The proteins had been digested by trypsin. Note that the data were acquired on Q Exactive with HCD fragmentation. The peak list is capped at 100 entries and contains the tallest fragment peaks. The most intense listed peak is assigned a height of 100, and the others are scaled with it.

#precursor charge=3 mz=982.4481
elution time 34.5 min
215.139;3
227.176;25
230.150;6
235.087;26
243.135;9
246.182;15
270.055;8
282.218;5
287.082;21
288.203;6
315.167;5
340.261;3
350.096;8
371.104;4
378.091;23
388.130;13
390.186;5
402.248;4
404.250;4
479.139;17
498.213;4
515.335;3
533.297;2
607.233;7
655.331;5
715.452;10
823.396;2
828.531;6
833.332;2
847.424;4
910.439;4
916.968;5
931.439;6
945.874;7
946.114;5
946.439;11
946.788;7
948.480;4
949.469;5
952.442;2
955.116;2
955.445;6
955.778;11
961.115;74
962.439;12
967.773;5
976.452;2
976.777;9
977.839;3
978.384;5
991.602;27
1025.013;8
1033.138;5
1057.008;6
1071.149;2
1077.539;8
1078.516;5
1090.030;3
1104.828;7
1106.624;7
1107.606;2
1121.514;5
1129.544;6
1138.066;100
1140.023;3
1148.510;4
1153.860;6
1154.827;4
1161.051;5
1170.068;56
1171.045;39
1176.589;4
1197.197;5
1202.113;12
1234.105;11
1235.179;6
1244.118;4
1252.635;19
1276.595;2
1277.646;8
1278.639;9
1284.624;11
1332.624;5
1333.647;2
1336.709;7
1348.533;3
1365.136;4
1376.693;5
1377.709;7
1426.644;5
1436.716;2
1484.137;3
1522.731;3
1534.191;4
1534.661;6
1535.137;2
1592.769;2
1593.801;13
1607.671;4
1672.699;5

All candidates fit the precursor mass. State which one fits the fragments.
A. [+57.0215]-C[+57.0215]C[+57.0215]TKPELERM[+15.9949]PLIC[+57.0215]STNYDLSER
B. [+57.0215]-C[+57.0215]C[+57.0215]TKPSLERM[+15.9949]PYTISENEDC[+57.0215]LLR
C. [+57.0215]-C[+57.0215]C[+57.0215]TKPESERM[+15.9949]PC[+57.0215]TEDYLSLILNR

The peptide is [+57.0215]-C[+57.0215]C[+57.0215]TKPESERM[+15.9949]PC[+57.0215]TEDYLSLILNR (C). Matched ions (b and y): 10 for A, 8 for B and 16 for C.

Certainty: highly likely, 90%
Matched peaks: 402.25 (y3); 515.34 (y4); 715.45 (y6); 828.53 (y7); 991.60 (y8); 1106.62 (y9); 1336.71 (y11); 1593.80 (y13); 1057.01 (y17(2+)); 1170.07 (y19(2+)); 1234.11 (y20(2+)); 1284.62 (y21(2+)); 378.09 (b2); 479.14 (b3); 607.23 (b4); 833.33 (b6); 1025.01 (y17-64(2+)); 1138.07 (y19-64(2+)); 1161.05 (y19-18(2+)); 1202.11 (y20-64(2+)); 1252.64 (y21-64(2+)); 350.10 (a2); 961.12 (parent-64(3+)); 976.45 (parent-18(3+)); 976.78 (parent-17(3+)); 340.26 (int LIL)